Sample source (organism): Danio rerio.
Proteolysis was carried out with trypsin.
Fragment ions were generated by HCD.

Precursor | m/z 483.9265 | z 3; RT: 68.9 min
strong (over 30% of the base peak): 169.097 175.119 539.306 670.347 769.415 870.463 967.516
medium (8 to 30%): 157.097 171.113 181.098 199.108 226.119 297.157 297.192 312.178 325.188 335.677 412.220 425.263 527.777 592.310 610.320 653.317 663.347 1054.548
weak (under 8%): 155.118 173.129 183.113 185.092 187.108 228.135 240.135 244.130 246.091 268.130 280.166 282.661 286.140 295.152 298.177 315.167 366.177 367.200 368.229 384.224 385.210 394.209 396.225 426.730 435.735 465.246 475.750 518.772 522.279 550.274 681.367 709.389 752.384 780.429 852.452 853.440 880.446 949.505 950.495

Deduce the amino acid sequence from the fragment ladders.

The neutral mass of the precursor (m/z 483.9265, 3+) is 1448.758 Da.

y series, C-terminal residue first, counted from water plus a proton (19.018):
y1 175.119: +156.101 = R
y2 312.178: +137.059 = H
y3 425.263: +113.085 = L/I
y4 539.306: +114.043 = N
y5 670.347: +131.041 = M
y6 769.415: +99.068 = V
y7 870.463: +101.048 = T
y8 967.516: +97.053 = P
y9 1054.548: +87.032 = S
Gap from the last y ion to MH+: 395.22 = an unassigned stretch

b ions, from the N-terminus, starting at a proton (1.007):
b2 169.097: +168.090 = a gap (could be A + P, in either order)
b3 240.135: +71.038 = A
b4 297.157: +57.022 = G
b5 396.225: +99.068 = V
b(n) 780.429: +384.204 = an unassigned stretch

These steps get as far as [gap 168.090]AGVSPTVMNLHR, leaving the gaps open. L = Leu or Ile.

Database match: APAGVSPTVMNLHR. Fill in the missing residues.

Gap 168.090 -> AP (168.090)
Total: 1448.756 Da calculated, 1448.758 Da from the precursor.

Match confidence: confident
Fragment ions: 157.097 = internal GV, 169.097 = b2, 171.113 = internal PT-CO, 175.119 = y1, 181.098 = internal PT-H2O, 185.092 = internal SP, 187.108 = internal VS, 199.108 = internal PT, 226.119 = internal PAG, 228.135 = internal NL, 240.135 = b3, 244.130 = internal GVS, 246.091 = internal MN, 268.130 = internal SPT-H2O, 280.166 = internal PTV-H2O, 286.140 = internal SPT, 295.152 = y2-NH3, 297.157 = b4, 298.177 = internal PTV, 312.178 = y2, 315.167 = internal AGVS, 325.188 = internal PAGV, 335.677 = y5^2, 368.229 = a5, 385.210 = y6^2, 396.225 = b5, 412.220 = internal PAGVS, 425.263 = y3, 426.730 = y7-H2O^2, 435.735 = y7^2, 465.246 = b6-H2O, 475.750 = y8-NH3^2, 518.772 = y9-H2O^2, 522.279 = y4-NH3, 527.777 = y9^2, 539.306 = y4, 653.317 = y5-NH3, 663.347 = b8-H2O, 670.347 = y5, 752.384 = y6-NH3, 769.415 = y6, 780.429 = b9, 852.452 = y7-H2O, 853.440 = y7-NH3, 870.463 = y7, 949.505 = y8-H2O, 950.495 = y8-NH3, 967.516 = y8, 1054.548 = y9